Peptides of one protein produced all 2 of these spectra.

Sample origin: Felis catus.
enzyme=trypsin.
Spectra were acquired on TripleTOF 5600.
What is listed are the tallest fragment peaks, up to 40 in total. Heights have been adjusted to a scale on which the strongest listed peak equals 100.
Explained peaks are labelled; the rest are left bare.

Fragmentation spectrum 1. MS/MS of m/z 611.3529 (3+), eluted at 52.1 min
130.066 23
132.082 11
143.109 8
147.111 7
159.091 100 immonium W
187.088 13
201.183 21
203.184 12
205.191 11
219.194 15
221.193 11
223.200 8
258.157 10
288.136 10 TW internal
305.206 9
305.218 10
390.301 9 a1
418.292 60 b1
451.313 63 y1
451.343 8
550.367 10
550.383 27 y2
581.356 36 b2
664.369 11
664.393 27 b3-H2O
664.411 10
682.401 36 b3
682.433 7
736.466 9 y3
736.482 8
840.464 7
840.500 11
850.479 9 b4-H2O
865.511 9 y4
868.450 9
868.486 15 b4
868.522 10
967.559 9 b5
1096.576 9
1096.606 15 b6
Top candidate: (itraq8)-LYTWVEWVK(itraq8)
Certainty: 99%
Runners-up: none

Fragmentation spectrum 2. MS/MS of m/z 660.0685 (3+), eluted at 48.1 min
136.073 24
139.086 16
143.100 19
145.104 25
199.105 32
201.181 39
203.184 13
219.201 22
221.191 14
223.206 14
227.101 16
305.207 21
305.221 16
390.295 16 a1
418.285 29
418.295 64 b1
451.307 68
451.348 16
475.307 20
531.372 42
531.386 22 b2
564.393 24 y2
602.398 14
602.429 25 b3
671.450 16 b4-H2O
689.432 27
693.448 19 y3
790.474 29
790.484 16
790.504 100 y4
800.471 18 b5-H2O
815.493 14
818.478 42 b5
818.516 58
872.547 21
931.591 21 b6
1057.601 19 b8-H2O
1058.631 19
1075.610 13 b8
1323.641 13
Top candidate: (itraq8)-IIASELGSLPELK(itraq8)
Certainty: 99%
Runners-up: none

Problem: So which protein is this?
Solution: leucine--tRNA ligase (LARS1, A0ABI7Y1U2).

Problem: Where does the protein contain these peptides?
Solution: LYTWVEWVK (767-775), IIASELGSLPELK (971-983).

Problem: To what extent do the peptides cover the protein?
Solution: Coverage: 22 of 1176 residues, 2%.